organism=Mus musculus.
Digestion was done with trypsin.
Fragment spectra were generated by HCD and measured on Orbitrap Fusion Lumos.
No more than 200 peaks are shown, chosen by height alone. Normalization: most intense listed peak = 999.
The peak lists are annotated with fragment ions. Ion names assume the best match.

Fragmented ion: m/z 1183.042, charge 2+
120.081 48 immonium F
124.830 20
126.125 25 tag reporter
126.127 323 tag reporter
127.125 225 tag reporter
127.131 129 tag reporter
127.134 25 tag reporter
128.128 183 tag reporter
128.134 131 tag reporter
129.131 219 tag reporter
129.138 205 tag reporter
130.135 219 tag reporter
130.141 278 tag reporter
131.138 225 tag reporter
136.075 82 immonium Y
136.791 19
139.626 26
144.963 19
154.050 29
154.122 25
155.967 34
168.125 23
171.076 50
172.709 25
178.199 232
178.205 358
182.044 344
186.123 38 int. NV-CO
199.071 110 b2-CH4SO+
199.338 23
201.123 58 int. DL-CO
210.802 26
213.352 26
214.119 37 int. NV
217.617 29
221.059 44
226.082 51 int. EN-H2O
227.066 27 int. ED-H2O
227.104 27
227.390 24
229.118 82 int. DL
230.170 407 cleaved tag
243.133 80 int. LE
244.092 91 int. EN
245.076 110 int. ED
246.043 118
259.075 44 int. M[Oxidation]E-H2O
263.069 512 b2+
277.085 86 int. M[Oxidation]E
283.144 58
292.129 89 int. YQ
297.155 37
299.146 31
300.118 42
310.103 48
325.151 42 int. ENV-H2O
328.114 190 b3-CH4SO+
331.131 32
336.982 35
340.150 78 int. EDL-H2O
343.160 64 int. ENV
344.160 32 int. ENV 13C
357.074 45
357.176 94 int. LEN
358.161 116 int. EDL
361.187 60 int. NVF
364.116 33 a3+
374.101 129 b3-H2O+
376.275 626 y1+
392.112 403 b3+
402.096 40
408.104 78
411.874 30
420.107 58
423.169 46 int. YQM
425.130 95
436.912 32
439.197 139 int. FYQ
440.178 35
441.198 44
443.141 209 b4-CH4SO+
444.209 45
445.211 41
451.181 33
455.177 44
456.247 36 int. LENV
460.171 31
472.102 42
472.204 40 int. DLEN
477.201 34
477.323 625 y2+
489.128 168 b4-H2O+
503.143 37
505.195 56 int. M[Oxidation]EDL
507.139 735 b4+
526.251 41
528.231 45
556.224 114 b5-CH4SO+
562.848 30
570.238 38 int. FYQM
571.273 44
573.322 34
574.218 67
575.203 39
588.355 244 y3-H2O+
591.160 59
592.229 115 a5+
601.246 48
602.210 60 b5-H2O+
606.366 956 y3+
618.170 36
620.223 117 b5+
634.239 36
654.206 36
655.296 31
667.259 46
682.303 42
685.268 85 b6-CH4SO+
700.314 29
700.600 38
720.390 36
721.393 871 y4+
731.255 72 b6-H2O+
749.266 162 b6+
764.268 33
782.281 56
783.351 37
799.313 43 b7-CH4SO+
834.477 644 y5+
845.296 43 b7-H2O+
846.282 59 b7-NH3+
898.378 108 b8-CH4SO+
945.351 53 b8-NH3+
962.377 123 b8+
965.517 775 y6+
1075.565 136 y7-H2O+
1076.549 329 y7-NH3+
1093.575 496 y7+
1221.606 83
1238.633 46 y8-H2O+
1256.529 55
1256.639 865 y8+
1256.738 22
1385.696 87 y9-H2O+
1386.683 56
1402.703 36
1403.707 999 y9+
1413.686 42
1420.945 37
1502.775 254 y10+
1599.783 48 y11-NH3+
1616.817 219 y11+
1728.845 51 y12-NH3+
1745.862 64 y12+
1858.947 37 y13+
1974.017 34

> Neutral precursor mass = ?
Evaluating 2 × (m/z − 1.00728) gives 2364.069 Da.

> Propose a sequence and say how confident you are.
DM[Oxidation]EDLENVFYQMIDETK[TMT6plex]
Confidence in the match: 0.99

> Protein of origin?
Complement factor B (Cfb, P04186), residues 454 to 470; it is shared, with other genes numbering 1.

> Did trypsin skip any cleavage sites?
Count: 0.